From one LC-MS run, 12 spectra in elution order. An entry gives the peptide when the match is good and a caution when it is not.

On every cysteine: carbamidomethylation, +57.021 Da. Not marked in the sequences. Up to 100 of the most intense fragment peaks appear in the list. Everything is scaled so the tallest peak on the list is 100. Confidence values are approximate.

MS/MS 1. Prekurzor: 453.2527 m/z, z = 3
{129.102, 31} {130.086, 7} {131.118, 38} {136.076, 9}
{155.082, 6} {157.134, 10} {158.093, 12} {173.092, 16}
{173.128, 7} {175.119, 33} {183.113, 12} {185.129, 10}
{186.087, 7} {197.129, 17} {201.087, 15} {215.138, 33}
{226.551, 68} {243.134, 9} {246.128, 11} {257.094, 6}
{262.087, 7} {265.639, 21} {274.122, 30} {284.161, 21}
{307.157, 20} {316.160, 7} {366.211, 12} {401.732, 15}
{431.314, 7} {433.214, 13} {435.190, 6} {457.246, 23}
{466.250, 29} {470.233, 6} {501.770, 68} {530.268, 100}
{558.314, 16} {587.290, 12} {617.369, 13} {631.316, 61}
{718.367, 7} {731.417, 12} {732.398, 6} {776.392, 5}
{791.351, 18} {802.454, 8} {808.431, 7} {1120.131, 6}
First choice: ELLAEANGEKKR - 99%
Theoretical neutral mass: 1356.7361 Da
Share of listed intensity explained: 32%
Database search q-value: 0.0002
Observed mass: 1356.736 Da
Explained peaks: y9++ 501.770, y1+ 175.119, a2+ 215.138, y8++ 466.250, y8-H2O++ 457.246, y10++ 558.314, y7++ 401.732, y5+ 617.369, y6+ 731.417, y6++ 366.211, y1-NH3+ 158.093, b2+ 243.134, y7+ 802.454, y3+ 431.314
Probable co-eluting peptide: ICTPGSGGR (2+, m/z 452.72): b2+ 274.122, y5+ 433.214, y6+ 530.268, y7+ 631.316, y8+ 791.351

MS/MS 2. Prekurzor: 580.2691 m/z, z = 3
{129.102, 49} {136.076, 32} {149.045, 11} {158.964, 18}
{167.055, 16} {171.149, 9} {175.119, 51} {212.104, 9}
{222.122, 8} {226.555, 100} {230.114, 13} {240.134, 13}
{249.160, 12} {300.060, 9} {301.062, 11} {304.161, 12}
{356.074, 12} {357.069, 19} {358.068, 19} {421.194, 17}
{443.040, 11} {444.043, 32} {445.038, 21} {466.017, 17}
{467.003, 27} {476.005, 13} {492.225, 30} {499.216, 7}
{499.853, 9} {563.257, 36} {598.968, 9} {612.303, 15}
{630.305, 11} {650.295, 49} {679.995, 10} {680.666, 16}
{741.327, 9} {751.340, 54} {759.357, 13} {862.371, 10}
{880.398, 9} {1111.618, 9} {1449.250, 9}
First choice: EKGSDIETQTSAAMDR - 99%
Theoretical neutral mass: 1737.7839 Da
Share of listed intensity explained: 39%
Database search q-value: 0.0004
Source protein: Transaldolase (FOMPIDRAFT_1025945, S8F8Q4)
Residues: 62-77
Observed mass: 1737.785 Da
Explained peaks: y7+ 751.340, y1+ 175.119, y6+ 650.295, y5+ 563.257, y4+ 492.225, y3+ 421.194, b6-H2O+ 612.303, SAA internal 230.114, b2-H2O+ 240.134, b7+ 759.357, b6+ 630.305, y8-NH3+ 862.371, y14++ 741.327, SAA-H2O internal 212.104, b5-H2O+ 499.216

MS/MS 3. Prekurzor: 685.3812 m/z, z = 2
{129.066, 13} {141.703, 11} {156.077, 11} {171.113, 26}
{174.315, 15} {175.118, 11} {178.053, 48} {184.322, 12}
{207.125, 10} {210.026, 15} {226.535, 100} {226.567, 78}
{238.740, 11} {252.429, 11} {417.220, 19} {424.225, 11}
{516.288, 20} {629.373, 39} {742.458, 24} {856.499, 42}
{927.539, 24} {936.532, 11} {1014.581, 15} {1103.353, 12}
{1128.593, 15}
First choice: LGANSANIIVQNR - 99%
Theoretical neutral mass: 1368.7474 Da
Share of listed intensity explained: 39%
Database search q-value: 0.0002
Observed mass: 1368.748 Da
Explained peaks: y7+ 856.499, y5+ 629.373, b2+ 171.113, y8+ 927.539, y6+ 742.458, y4+ 516.288, y3+ 417.220, y9+ 1014.581, GA internal 129.066, y1+ 175.118

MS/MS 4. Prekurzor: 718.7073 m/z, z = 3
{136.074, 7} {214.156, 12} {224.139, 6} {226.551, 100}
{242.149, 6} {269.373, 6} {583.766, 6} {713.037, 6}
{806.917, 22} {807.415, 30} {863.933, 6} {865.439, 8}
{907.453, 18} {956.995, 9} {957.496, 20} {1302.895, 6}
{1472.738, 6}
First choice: QLVSNPNNIVVATCREPSR - 60%; another sequence or form - 40%
Observed mass: 2153.100 Da
Explained peaks: y14++ isotope 807.415, y14++ 806.917, y17++ isotope 957.496, y16++ 907.453, a2+ 214.156, y17++ 956.995, b2+ 242.149, y15++ 863.933, parent-NH3+++ 713.037, b2-H2O+ 224.139

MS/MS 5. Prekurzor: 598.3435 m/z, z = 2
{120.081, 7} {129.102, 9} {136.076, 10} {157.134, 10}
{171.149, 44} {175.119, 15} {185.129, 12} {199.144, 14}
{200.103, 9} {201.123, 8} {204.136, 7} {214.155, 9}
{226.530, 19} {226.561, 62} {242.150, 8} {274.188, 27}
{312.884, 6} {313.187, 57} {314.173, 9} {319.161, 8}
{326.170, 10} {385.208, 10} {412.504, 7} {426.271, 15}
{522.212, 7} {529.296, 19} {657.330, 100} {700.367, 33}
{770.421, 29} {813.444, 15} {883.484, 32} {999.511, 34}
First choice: LAQIIPGNDVR - 99%
Theoretical neutral mass: 1194.6721 Da
Share of listed intensity explained: 44%
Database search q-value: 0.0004
Observed mass: 1194.672 Da
Explained peaks: y6+ 657.330, b3+ 313.187, y7+ 770.421, y2+ 274.188, y1+ 175.119, b4+ 426.271, b2+ 185.129, a2+ 157.134, AQ internal 200.103, QI-CO internal 214.155, QI internal 242.150

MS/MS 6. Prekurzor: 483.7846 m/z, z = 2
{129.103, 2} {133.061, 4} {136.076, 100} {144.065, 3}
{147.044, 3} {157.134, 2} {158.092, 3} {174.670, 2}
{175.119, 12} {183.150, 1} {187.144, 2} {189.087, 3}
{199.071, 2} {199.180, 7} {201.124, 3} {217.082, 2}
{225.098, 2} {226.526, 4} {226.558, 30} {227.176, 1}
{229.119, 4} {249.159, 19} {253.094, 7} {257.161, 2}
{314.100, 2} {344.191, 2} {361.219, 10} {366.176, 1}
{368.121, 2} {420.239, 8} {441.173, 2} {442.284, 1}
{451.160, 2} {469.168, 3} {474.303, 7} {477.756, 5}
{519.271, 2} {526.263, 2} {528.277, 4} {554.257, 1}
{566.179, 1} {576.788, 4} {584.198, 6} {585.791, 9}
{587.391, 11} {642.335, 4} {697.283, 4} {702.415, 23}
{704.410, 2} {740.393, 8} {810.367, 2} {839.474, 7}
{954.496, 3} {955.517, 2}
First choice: LLTLTYSR - 75%; another sequence or form - 25%
Observed mass: 965.555 Da
Explained peaks: imm Y 136.076, y1+ 175.119, y6+ 740.393, a2+ 199.180, y1-NH3+ 158.092, y4+ 526.263, b2+ 227.176

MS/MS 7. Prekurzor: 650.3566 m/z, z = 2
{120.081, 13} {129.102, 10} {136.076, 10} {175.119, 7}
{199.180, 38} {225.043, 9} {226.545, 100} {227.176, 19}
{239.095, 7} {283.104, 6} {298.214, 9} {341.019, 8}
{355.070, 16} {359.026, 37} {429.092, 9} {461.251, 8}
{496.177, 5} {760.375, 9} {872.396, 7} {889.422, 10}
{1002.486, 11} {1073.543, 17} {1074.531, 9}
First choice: LIALEGNQWQK - 99%
Theoretical neutral mass: 1298.6983 Da
Share of listed intensity explained: 37%
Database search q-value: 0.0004
Source protein: RINT-1 family protein (FOMPIDRAFT_1125069, S8FL77)
Residues: 787-797
Observed mass: 1298.699 Da
Explained peaks: a2+ 199.180, b2+ 227.176, y9+ 1073.543, y8+ 1002.486, y7+ 889.422, y1-H2O+ 129.102, b3+ 298.214, y6+ 760.375, y3+ 461.251, y7-NH3+ 872.396

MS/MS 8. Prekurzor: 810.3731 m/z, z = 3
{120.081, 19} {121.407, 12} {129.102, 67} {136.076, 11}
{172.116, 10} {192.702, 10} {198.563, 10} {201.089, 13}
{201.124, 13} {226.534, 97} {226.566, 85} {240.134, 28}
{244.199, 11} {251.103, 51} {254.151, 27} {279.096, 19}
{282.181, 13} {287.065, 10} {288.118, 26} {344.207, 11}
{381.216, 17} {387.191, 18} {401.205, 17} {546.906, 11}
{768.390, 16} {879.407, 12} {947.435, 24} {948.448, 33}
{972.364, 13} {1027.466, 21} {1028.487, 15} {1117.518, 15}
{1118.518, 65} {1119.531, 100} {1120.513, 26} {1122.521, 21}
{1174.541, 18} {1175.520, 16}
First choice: DYEKPLAWDHFSGDSGSGVSFK - 90%
Theoretical neutral mass: 2428.0972 Da
Share of listed intensity explained: 34%
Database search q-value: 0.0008
Source protein: Histidine kinase/HSP90-like ATPase domain-containing protein (FOMPIDRAFT_1022261, S8EHG1)
Residues: 328-349
Observed mass: 2428.097 Da
Explained peaks: y1-H2O+ 129.102, b9+ 1118.518, a2+ 251.103, y18++ 947.435, y11+ 1027.466, imm F 120.081, b2+ 279.096, y12+ 1174.541, y3+ 381.216, y8+ 768.390, PLA internal 282.181, imm Y 136.076

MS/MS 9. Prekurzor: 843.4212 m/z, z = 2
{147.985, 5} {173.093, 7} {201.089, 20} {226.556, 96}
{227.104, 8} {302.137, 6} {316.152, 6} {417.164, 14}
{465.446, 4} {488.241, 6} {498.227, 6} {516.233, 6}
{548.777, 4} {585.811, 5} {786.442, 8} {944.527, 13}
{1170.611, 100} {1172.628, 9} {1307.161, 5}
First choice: AETDVPESAAELIGQR - 90%
Theoretical neutral mass: 1684.8268 Da
Share of listed intensity explained: 62%
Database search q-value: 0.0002
Observed mass: 1684.828 Da
Explained peaks: y11+ 1170.611, b2+ 201.089, b4+ 417.164, y9+ 944.527, PE internal 227.104, y7+ 786.442, a2+ 173.093, b5+ 516.233, b3+ 302.137, TDV internal 316.152, a5+ 488.241, b5-H2O+ 498.227, y11++ 585.811

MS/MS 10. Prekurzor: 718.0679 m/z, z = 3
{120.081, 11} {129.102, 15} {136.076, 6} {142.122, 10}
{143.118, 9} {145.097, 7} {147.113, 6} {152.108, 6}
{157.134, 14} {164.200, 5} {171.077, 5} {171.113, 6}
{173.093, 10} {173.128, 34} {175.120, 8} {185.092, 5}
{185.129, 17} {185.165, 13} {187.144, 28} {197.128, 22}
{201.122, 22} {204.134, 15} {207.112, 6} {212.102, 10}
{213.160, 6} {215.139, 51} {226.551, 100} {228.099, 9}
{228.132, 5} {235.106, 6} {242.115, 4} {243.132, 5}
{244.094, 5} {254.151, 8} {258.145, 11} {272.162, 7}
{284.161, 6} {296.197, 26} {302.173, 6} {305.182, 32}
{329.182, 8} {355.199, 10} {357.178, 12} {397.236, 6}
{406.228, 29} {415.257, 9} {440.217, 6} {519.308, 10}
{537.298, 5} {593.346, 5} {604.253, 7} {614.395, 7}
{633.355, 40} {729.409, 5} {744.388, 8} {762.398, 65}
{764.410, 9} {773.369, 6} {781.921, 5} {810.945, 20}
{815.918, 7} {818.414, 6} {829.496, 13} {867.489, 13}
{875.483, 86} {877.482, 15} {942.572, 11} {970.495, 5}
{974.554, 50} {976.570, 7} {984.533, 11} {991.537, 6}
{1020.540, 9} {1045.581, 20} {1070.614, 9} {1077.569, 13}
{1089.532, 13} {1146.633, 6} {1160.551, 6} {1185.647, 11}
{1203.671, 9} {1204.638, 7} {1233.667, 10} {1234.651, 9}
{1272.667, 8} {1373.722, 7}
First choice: IASFLGVEGAHQLGNSLAVLR - 60%; IASFIGVEGAHQLGNSLAVLR - 30%
I/L variants: identical fragment masses.
Observed mass: 2151.182 Da
Explained peaks, taking the likeliest candidate: y16++ 810.945, b2+ 185.129, a2+ 157.134, y8+ 829.496, y17++ 867.489, y19++ 984.533, y9+ 942.572, imm F 120.081, b3-H2O+ 254.151, y1+ 175.120, b3+ 272.162

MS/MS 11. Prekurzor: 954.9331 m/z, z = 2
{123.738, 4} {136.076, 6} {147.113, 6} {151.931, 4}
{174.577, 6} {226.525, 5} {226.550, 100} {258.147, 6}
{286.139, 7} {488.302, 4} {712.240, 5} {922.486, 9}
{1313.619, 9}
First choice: ADVYM[+15.9949]FDEPSSYLDIK - 90%
Theoretical neutral mass: 1907.8499 Da
Share of listed intensity explained: 27%
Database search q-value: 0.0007
Observed mass: 1907.852 Da
Explained peaks: y8+ 922.486, y11+ 1313.619, b3+ 286.139, imm Y 136.076, a3+ 258.147, y1+ 147.113, y4+ 488.302

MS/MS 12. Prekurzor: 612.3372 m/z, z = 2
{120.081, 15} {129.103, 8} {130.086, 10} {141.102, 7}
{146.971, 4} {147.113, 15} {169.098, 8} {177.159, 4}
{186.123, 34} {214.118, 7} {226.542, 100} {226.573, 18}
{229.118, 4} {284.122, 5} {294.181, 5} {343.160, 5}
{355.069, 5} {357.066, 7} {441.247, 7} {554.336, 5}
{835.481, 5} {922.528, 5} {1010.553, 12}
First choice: NVEEVVLFFK - 99%
Theoretical neutral mass: 1222.6598 Da
Share of listed intensity explained: 41%
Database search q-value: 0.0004
Source protein: Coatomer subunit beta (FOMPIDRAFT_1159068, S8FZ77)
Residues: 350-359
Observed mass: 1222.660 Da
Explained peaks: a2+ 186.123, imm F 120.081, y1+ 147.113, y8+ 1010.553, y1-NH3+ 130.086, y1-H2O+ 129.103, b2+ 214.118, y3+ 441.247, y4+ 554.336, b3+ 343.160, y2+ 294.181

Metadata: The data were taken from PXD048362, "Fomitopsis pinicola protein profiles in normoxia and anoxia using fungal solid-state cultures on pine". Sampled organism(s): Fomitopsis pinicola. Shotgun proteomics compared the brown-rot fungus Fomitopsis pinicola grown in solid-state culture on pine wood under normoxia (air) and anoxia (nitrogen). The aim was to characterise the molecular changes, including wood-degrading enzymes, induced by each atmosphere. The peptides result from digestion with trypsin. The mass spectrometer used for acquisition was Orbitrap Exploris 480.